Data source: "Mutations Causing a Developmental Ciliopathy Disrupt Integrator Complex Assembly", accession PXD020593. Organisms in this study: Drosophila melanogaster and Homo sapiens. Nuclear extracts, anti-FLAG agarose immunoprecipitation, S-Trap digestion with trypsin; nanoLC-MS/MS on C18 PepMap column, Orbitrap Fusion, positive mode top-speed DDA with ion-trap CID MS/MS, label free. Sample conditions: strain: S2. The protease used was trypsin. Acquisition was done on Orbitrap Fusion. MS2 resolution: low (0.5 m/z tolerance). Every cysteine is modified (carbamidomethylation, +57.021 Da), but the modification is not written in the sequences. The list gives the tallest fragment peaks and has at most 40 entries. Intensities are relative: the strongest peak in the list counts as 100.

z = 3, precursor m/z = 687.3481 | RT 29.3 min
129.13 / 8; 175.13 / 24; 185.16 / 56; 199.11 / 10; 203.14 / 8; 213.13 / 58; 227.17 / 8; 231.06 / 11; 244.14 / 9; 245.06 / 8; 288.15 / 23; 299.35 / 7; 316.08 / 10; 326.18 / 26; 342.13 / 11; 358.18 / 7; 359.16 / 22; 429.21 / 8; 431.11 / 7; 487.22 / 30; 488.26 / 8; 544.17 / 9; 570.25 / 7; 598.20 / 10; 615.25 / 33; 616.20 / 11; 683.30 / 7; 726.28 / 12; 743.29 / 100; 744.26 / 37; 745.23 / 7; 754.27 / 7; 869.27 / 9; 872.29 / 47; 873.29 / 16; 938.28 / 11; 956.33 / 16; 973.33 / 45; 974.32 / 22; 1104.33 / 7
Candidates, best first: {"IVILDEADSMTEGAQQALR": "99%"}
Formula: C86H146N24O32S
Theoretical neutral mass: 2059.0256 Da
Precursor error: -1.5 ppm
Matched intensity: 83%
Backbone bonds with an ion: 13 of 18
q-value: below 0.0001
Protein match: Replication factor C subunit 2 (RfC4, P53034)
Position in protein: 117-135
Ions assigned:
175.13 → y1
185.16 → a2
213.13 → b2
244.14 → y4²⁺
288.15 → y2
326.18 → b3
342.13 → y3-NH3 or b6²⁺
359.16 → y3
487.22 → y4
488.26 → y4 13C
598.20 → y5-NH3
615.25 → y5
616.20 → y5 13C
683.30 → b6
726.28 → y7-NH3
743.29 → y7
744.26 → y7 13C
869.27 → b8
872.29 → y8
873.29 → y8 13C
956.33 → b9
973.33 → y9
974.32 → y9 13C
1104.33 → y10